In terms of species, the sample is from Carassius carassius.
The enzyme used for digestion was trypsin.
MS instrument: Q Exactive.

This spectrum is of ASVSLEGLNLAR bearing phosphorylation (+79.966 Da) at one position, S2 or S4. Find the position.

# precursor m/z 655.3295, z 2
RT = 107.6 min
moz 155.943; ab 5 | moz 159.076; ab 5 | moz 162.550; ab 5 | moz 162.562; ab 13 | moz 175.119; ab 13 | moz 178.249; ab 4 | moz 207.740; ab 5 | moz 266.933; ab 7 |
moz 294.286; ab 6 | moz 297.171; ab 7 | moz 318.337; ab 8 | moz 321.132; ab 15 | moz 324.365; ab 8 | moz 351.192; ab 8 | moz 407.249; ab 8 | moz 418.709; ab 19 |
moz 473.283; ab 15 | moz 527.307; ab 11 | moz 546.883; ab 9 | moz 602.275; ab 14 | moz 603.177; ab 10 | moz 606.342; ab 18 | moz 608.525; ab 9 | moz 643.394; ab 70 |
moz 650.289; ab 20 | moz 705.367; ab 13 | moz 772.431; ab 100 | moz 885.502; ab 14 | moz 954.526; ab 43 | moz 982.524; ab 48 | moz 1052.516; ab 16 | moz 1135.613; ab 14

Ion evidence (b2 at 159.076 and y9 at 1052.516) fits S4, not S2. The site is S4: ASVS[Phospho]LEGLNLAR.

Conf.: 0.99
Fragment matches: 159.076 b2 | 175.119 y1 | 473.283 y4 | 527.307 y10-H3PO4(2+) | 606.342 precursor-H3PO4(2+) | 643.394 y6 | 772.431 y7 | 954.526 y9-H3PO4 | 1052.516 y9